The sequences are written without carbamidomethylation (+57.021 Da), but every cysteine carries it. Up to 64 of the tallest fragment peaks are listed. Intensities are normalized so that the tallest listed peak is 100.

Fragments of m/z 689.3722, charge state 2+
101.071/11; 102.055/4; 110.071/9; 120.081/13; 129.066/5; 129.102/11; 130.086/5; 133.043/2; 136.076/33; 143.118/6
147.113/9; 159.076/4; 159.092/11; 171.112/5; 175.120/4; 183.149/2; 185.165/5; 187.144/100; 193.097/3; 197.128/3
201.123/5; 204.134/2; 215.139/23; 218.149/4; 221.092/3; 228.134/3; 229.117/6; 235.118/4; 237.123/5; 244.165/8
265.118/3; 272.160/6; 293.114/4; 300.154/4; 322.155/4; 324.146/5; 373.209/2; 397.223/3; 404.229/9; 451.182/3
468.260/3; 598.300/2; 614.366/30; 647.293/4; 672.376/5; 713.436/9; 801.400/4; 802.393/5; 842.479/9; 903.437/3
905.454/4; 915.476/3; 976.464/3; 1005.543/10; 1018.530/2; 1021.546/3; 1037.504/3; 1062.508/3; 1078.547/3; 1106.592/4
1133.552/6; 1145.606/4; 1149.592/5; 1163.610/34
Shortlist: {"TIGTYEVPIWAK": 0.99}
Molecular formula: C66H100N14O18; Precursor error: -3.0 ppm; Backbone bonds with an ion: 9 of 11; Neutral mass: 1376.730 Da
Explained peaks:
- 102.055: immonium E
- 129.102: y1-H2O
- 130.086: y1-NH3
- 136.076: immonium Y
- 143.118: IG-CO internal
- 147.113: y1
- 159.076: GT internal
- 159.092: immonium W
- 171.112: IG internal
- 187.144: a2
- 197.128: b2-H2O
- 201.123: y2-NH3
- 215.139: b2
- 218.149: y2
- 229.117: EV internal
- 237.123: TY-CO internal
- 244.165: a3
- 265.118: TY internal
- 272.160: b3
- 293.114: YE internal
- 373.209: b4
- 397.223: PIW internal
- 404.229: y3
- 451.182: GTYE internal
- 468.260: PIWA internal
- 614.366: y5
- 713.436: y6
- 842.479: y7
- 1005.543: y8
- 1106.592: y9
- 1145.606: y10-H2O
- 1163.610: y10

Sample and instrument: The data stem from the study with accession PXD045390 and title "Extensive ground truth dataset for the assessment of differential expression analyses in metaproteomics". Enzyme: trypsin. Instrument: Orbitrap Exploris 480 (fragmentation by HCD).